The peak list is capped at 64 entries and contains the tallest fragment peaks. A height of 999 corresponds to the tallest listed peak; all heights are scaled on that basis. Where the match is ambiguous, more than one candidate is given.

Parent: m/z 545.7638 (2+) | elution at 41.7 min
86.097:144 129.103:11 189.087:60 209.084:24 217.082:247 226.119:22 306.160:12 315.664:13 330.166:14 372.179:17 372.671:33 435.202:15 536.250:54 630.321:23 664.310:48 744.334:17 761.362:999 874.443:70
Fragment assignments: {"y6": 761.362, "b2": 217.082, "immonium L/I": 86.097, "y7": 874.443, "a2": 189.087, "y4": 536.250, "y5": 664.310, "y6-NH3(2+)": 372.671, "int(PQ)": 226.119, "y6-NH3": 744.334, "y6-H2O(2+)": 372.179, "y3": 435.202, "b3": 330.166, "y2": 306.160}
Assignment: SEIPQTERM (confidence 99%)
Modified residues: none
Monoisotopic mass: 1089.5125 Da
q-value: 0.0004
Source protein: SAP domain-containing ribonucleoprotein (SARNP, P82979)
Species: Homo sapiens
Precursor neutral mass: 1089.513 Da
Residues whose order the peaks leave open: S1-E2, R8-M9

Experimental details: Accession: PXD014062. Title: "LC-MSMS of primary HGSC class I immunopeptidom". The biological material was derived from Homo sapiens. Survey of the MHC class I immunopeptidome of primary high-grade serous ovarian cancer tumors to find tumor-specific antigens, including those from non-exonic and aberrantly expressed sequences. Each tumor was analysed separately, with some tumors injected twice; there are no treatment or control groups. Conditions of this sample: material: ovarian tumor tissue; clinical group: high-grade serous ovarian carcinoma; extract: MHC class I immunoprecipitated peptides (W6/32). Peptides analyzed as is, no protease digest. The instrument used was Q Exactive HF.